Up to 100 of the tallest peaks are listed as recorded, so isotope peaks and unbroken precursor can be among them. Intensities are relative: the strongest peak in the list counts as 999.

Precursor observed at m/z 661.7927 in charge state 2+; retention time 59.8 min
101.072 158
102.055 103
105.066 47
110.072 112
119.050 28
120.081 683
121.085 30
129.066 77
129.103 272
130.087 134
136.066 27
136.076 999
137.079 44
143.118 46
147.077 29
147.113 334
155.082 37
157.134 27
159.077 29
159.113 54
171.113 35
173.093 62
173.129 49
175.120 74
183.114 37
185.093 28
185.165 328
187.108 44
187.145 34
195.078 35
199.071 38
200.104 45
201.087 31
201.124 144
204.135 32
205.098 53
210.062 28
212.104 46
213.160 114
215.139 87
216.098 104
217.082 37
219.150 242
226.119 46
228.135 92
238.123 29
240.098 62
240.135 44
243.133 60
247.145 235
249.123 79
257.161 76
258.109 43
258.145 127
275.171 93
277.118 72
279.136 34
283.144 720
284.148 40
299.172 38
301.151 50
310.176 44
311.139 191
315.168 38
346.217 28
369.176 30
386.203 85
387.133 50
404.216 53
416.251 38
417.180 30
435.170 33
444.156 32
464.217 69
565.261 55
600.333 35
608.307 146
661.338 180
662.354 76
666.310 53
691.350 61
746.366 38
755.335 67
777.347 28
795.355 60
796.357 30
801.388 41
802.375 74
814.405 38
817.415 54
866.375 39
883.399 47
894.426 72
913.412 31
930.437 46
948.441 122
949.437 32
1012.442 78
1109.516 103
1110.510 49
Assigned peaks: 147.113 (y1); 275.171 (y2); 404.216 (y3); 608.307 (y5); 755.335 (y6); 883.399 (y7); 1012.442 (y8); 311.139 (b2); 129.103 (y1-H2O); 130.087 (y1-NH3); 257.161 (y2-H2O); 258.145 (y2-NH3); 386.203 (y3-H2O); 866.375 (y7-NH3); 948.441 (y8-CH4SO); 283.144 (a2); 205.098 (int GF); 240.098 (int EQ-H2O); 249.123 (int FE-CO); 258.109 (int EQ); 277.118 (int FE); 101.072 (Imm-Q); 102.055 (Imm-E); 120.081 (Imm-F); 136.076 (Imm-Y); 121.085 (Imm-F M+1); 137.079 (Imm-Y M+1); 284.148 (a2 M+1); 949.437 (y8-CH4SO M+1)
Plausible peptides: {"YFEQM[Oxidation]GFEQK": "99%"}
Mods: oxidation on M5
Formula: C60H83N13O19S
Calculated mass: 1321.5649 Da
Bonds covered: 7 of 9
Protein: SKN-1 Dependent Zygotic transcript (sdz-27, Q93932)
Protein's organism: Caenorhabditis elegans
Observed mass: 1321.571 Da

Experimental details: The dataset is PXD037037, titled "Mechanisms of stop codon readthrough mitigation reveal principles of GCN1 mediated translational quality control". The study's record names Caenorhabditis elegans and Homo sapiens. Proteins were proteolysed with trypsin. Data were collected with HCD fragmentation on Q Exactive HF.